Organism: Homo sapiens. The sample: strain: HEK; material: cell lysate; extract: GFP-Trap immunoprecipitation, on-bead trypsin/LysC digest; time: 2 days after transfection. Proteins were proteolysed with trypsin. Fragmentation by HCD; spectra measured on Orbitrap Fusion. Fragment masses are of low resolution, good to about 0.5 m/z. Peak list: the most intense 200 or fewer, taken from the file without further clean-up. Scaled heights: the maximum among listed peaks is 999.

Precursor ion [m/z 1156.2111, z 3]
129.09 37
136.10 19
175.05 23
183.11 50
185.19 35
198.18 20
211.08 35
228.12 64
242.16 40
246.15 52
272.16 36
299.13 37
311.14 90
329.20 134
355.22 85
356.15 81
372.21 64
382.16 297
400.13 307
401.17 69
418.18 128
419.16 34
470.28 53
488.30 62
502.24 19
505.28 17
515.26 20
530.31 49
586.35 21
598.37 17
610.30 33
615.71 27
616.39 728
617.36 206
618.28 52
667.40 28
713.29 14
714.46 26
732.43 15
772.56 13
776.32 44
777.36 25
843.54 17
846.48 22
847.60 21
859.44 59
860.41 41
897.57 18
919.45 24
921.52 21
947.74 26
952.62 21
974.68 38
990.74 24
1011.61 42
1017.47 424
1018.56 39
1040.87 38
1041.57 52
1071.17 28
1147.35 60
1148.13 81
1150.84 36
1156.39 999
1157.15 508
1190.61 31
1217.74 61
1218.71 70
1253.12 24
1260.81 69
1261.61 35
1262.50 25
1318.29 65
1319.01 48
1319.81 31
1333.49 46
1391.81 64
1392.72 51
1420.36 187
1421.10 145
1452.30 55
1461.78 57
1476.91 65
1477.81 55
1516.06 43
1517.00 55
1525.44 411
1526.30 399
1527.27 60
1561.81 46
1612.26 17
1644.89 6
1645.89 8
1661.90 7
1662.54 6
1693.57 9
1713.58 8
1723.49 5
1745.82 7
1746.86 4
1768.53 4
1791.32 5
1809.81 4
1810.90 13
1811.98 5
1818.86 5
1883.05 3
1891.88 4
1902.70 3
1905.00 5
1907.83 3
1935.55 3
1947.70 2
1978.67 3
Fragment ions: {"616.39": "y5+", "859.44": "y7+ +QD", "1333.49": "y11+", "1461.78": "y12+ +K", "1260.81": "y21++", "1318.29": "y22++ +D", "1391.81": "y23++ +F", "1420.36": "y24++ +G", "1476.91": "y25++ +L", "1525.44": "y26++ +P", "1017.47": "y26+++", "246.15": "b3+ +SGT", "418.18": "b5+ +TA", "515.26": "b6+ +P", "129.09": "y1-H2O+", "502.24": "y4-NH3+", "598.37": "y5-H2O+", "228.12": "b3-H2O+", "329.20": "b4-H2O+", "400.13": "b5-H2O+", "610.30": "b7-H2O+", "919.45": "a10+", "401.17": "b5-H2O+ isotope", "419.16": "b5+ isotope", "617.36": "y5+ isotope", "860.41": "y7+ isotope"}
Candidates, best first:
1. SGTTAPLGFDEMEVEIQTVKTEEDQDPRTDK: highly likely, 90%
Chemical formula: C145H232N38O58S
Monoisotopic mass: 3465.6093 Da
Mass error: +0.6 ppm
Explained intensity: 41%
Backbone bonds with an ion: 11 of 30
Protein match: Midasin (MDN1, Q9NU22)
Location: 5214-5244
Species: Homo sapiens
Precursor neutral mass: 3465.611 Da
Order not fixed by the main ion series: S1-T3, T4-A5, E11-V19, T21-D24, Q25-D26, P27-K31